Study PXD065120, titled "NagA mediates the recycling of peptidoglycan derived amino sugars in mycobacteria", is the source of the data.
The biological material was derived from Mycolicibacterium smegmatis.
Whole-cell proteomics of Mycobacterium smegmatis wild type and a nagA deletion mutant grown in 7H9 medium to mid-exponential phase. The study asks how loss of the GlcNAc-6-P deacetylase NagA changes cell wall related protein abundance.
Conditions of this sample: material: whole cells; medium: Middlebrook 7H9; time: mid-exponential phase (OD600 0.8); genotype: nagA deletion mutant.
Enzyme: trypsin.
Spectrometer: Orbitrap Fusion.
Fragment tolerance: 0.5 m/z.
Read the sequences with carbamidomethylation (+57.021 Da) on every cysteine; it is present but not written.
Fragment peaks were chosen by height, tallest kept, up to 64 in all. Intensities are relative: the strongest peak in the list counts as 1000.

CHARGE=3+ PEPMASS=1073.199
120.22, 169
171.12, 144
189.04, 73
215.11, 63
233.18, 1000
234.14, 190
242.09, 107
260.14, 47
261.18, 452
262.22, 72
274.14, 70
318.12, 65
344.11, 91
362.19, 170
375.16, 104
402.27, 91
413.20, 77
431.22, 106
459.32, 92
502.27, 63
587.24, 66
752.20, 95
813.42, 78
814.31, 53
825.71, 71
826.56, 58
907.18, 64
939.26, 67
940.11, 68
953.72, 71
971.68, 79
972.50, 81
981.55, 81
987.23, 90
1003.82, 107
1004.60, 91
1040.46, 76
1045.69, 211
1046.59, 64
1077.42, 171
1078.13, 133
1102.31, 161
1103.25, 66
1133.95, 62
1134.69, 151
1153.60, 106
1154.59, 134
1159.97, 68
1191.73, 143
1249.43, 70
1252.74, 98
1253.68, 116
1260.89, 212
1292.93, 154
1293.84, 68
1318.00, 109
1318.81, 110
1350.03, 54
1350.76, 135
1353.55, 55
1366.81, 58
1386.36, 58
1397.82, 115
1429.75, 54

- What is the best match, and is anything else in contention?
  FITSADSDDLFENIM(ox)HLVLARPEGAGPGTK (99%)

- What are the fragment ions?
  402.27 -> y4, 459.32 -> y5, 587.24 -> y7, 813.42 -> y9, 1040.46 -> y11, 1153.60 -> y12, 1252.74 -> y13, 752.20 -> y15++, 825.71 -> y16++, 939.26 -> y18++, 1003.82 -> y19++, 1077.42 -> y20++, 1133.95 -> y21++, 1350.03 -> y25++, 261.18 -> b2, 362.19 -> b3, 344.11 -> b3-H2O, 431.22 -> b4-H2O, 502.27 -> b5-H2O, 233.18 -> a2, 814.31 -> y9 isotope

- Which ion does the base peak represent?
  The signal at m/z 233.18 corresponds to a2, namely the first 2 residues (FI), charge 1+, minus CO.

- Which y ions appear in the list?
  y4, y5, y7, y9, y11, y12, y13, y15, y16, y18, y19, y20, y21 and y25.

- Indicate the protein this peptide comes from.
  Broad-specificity linear acyl-CoA dehydrogenase FadE5 (fadE5, Q3L887), residues 196 to 225.

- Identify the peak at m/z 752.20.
  Peak m/z 752.20 -> y15++: the last 15 residues (HLVLARPEGAGPGTK), charge 2+.